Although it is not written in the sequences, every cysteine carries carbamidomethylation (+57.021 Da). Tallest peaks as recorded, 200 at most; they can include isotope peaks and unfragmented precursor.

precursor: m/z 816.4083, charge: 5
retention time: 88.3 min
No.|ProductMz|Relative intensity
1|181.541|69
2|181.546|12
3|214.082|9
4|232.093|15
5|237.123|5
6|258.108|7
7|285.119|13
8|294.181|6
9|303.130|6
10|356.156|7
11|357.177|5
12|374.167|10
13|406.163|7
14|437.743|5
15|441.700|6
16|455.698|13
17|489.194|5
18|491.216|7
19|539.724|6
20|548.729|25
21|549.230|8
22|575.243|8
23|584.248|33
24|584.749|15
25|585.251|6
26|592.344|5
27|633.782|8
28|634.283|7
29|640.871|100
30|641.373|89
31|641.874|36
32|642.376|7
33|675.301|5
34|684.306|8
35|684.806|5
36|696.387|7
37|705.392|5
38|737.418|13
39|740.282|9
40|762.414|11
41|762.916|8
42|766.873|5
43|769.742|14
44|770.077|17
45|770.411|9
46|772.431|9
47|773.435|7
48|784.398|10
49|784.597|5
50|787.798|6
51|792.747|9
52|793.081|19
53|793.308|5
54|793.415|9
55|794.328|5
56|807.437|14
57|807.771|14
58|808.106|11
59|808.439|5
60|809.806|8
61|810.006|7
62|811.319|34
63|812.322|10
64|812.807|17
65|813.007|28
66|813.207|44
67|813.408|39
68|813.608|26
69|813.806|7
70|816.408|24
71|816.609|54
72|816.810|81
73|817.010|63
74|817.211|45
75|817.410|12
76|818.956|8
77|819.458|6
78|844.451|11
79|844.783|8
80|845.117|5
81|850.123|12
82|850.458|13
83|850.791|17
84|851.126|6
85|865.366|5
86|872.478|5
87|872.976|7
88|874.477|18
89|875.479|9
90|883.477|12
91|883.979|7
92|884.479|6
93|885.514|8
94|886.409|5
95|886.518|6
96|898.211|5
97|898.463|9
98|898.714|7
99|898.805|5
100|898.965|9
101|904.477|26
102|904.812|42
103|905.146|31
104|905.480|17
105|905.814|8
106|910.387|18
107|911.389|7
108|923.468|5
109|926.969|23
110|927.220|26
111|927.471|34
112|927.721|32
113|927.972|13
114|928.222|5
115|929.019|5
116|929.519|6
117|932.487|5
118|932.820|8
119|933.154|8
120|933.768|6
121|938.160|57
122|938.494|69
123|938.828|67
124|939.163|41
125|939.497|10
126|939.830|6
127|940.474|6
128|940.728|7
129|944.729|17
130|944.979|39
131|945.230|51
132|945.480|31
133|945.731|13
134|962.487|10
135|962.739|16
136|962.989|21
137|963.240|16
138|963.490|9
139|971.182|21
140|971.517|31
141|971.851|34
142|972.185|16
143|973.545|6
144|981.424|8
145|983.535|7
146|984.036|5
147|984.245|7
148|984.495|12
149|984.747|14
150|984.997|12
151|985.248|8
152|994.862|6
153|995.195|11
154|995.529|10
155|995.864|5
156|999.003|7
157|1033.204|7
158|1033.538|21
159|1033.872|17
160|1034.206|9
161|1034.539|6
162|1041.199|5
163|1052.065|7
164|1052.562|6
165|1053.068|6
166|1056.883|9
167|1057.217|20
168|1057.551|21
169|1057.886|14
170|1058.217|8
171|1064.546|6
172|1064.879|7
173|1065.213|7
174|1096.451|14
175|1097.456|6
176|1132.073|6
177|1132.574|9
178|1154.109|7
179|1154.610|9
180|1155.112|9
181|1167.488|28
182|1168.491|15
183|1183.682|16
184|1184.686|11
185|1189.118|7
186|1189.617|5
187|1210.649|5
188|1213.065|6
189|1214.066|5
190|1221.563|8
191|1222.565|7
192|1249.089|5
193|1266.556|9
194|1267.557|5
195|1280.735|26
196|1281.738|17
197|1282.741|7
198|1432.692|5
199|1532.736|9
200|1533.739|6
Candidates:
* SGSAADTQAVADAVTYQLGFHSIELNEPPLVHTAASLFK and a sodium ion in place of a proton (+21.982 Da), position not fixed by the fragments | 0.90
Organism: Homo sapiens; Observed mass: 4077.005 Da
Ions assigned:
b_3-H2O 214.082
b_3 232.093
internal ADA 258.108
b_4-H2O 285.119
y_2 294.181
b_4 303.130
b_5-H2O 356.156
internal ELN 357.177
b_5 374.167
y_8++ 437.743
y_11++ 592.344
y_12++ 640.871
y_12++ 13C 641.373
y_12++ 13C2 641.874
y_12++ 13C3 642.376
y_13-H2O++ 696.387
y_13++ 705.392
y_7 737.418
b_8 740.282
y_14++ 762.414
y_14++ 13C 762.916
y_21+++ 769.742
y_21+++ 13C 770.077
y_21+++ 13C2 770.411
b_9-H2O 793.308
y_22+++ 807.437
y_22+++ 13C 807.771
y_22+++ 13C2 808.106
y_22+++ 13C3 808.439
b_9 811.319
b_9 13C 812.322
precursor-H2O^5 812.807
precursor-NH3^5 813.007
precursor-NH3^5 13C 813.207
precursor-NH3^5 13C2 813.408
precursor-NH3^5 13C3 813.608
precursor^5 816.408
precursor^5 13C 816.609
precursor^5 13C2 816.810
precursor^5 13C3 817.010
y_15++ 818.956
y_15++ 13C 819.458
y_23+++ 850.123
y_23+++ 13C 850.458
y_23+++ 13C2 850.791
y_23+++ 13C3 851.126
y_8 874.477
y_8 13C 875.479
y_16++ 883.477
y_16++ 13C 883.979
y_16++ 13C2 884.479
y_24+++ 904.477
y_24+++ 13C 904.812
y_24+++ 13C2 905.146
y_24+++ 13C3 905.480
b_10 910.387
b_10 13C 911.389
y_25+++ 938.160
y_25+++ 13C 938.494
y_25+++ 13C2 938.828
y_25+++ 13C3 939.163
y_26+++ 971.182
y_26+++ 13C 971.517
y_26+++ 13C2 971.851
y_26+++ 13C3 972.185
y_9 973.545
b_11 981.424
y_18++ 983.535
y_18++ 13C 984.036
y_27+++ 994.862
y_27+++ 13C 995.195
y_27+++ 13C2 995.529
y_27+++ 13C3 995.864
y_28+++ 1033.204
y_28+++ 13C 1033.538
y_28+++ 13C2 1033.872
y_28+++ 13C3 1034.206
y_19++ 1052.065
y_19++ 13C 1052.562
y_19++ 13C2 1053.068
y_29+++ 1056.883
y_29+++ 13C 1057.217
y_29+++ 13C2 1057.551
y_29+++ 13C3 1057.886
b_12 1096.451
b_12 13C 1097.456
y_21++ 1154.109
y_21++ 13C 1154.610
y_21++ 13C2 1155.112
b_13 1167.488
b_13 13C 1168.491
y_11 1183.682
y_11 13C 1184.686
y_22++ 1210.649
b_24++ 1221.563
b_14 1266.556
b_14 13C 1267.557
y_12 1280.735
y_12 13C 1281.738
y_12 13C2 1282.741

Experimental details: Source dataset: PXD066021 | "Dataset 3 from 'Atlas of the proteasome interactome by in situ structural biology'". Origin (species): Homo sapiens. Sample conditions: strain: HCT116; material: cells; genotype: RPN11 biotin-TEV tagged knock-in; treatment: in situ SDA UV crosslinking. Protease for the digest: trypsin. These spectra were measured on Orbitrap Eclipse.